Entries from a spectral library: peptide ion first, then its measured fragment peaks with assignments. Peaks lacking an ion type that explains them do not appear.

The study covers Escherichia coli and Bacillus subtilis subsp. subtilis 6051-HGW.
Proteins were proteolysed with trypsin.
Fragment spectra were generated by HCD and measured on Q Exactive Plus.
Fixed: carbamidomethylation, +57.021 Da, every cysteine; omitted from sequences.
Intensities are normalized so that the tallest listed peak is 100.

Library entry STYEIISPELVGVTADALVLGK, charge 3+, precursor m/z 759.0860
204.135	26	y2
227.102	20	int(PE)
265.117	8	int(TY)
293.113	27	int(YE)
314.135	18	int(SPE)
317.218	35	y3
334.140	26	b3-H2O
340.187	20	int(PEL)
399.225	10	int(ELVG)
406.198	13	int(YEI)
416.287	20	y4
427.219	20	int(ISPE)
439.258	9	int(PELV)
463.182	12	b4-H2O
481.193	41	b4
529.371	9	y5
566.284	8	a5
576.264	16	b5-H2O
594.277	37	b5
600.410	16	y6
689.354	7	b6-H2O
707.361	21	b6
715.436	34	y7
741.428	11	y15++
776.388	7	b7-H2O
786.472	44	y8
794.394	16	b7
887.520	80	y9
986.585	17	y10
1020.487	21	b9
1043.609	100	y11
1133.564	12	b10
1142.677	26	y12
1255.763	7	y13
Probability correct: 99%

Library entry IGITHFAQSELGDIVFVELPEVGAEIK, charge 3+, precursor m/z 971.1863
219.149	13	int(VF-CO)
227.103	4	int(PE)
229.118	5	int(DI)
247.145	12	int(VF)
260.196	4	y2
286.140	11	int(LGD)
326.173	5	int(PEV)
376.186	8	int(FVE)
517.298	12	y5
533.768	4	b10-H2O++
542.775	9	b10++
583.272	9	int(PEVGAE)
599.317	7	b11++
616.368	13	y6
676.335	7	b13-H2O++
685.341	71	b13++
733.374	5	b14-NH3++
740.406	6	b7
741.882	21	b14++
791.416	13	b15++
842.461	100	y8
864.954	5	b16++
868.467	11	b8
955.543	31	y9
1084.578	49	y10
1183.656	26	y11
1197.625	8	b11
1330.724	42	y12
1369.674	28	b13
1429.791	16	y13
1482.760	12	b14
1581.823	15	b15
Probability correct: 99%